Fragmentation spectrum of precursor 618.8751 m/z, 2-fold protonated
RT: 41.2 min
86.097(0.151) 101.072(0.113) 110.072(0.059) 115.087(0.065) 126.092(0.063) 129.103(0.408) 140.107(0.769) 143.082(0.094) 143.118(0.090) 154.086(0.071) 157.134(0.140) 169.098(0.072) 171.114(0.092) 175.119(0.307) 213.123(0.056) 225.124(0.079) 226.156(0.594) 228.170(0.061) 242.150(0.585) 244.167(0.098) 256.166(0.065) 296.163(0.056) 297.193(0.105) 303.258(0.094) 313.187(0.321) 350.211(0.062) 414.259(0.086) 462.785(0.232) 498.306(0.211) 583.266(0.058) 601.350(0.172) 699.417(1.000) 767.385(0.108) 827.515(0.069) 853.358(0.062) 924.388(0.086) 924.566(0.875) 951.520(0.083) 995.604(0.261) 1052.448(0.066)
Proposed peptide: GK(prop)APKPGGLSLR
Estimated confidence: possible
Neutral mass: 1235.736 Da
Annotation:
86.097(0.151)[immonium L/I] 101.072(0.113)[?] 110.072(0.059)[?] 115.087(0.065)[?] 126.092(0.063)[?] 129.103(0.408)[?] 140.107(0.769)[?] 143.082(0.094)[?] 143.118(0.090)[GL-CO internal] 154.086(0.071)[?] 157.134(0.140)[?] 169.098(0.072)[AP internal] 171.114(0.092)[GL internal] 175.119(0.307)[y1] 213.123(0.056)[?] 225.124(0.079)[b2-NH3] 226.156(0.594)[PK internal] 228.170(0.061)[K(prop)A-CO internal] 242.150(0.585)[b2] 244.167(0.098)[?] 256.166(0.065)[K(prop)A internal] 296.163(0.056)[b3-NH3] 297.193(0.105)[APK internal] 303.258(0.094)[?] 313.187(0.321)[b3] 350.211(0.062)[y7^2+] 414.259(0.086)[y8^2+] 462.785(0.232)[y9^2+] 498.306(0.211)[y10^2+] 583.266(0.058)[?] 601.350(0.172)[?] 699.417(1.000)[y7] 767.385(0.108)[?] 827.515(0.069)[y8] 853.358(0.062)[?] 924.388(0.086)[?] 924.566(0.875)[y9] 951.520(0.083)[?] 995.604(0.261)[y10] 1052.448(0.066)[?]

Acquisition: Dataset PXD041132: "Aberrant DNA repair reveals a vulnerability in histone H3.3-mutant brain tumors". Source species: Homo sapiens. Sample conditions: strain: U2OS; material: cells (histone gel bands from total extract). Digestion protease: trypsin. MS/MS on Q Exactive HF, fragmentation by HCD.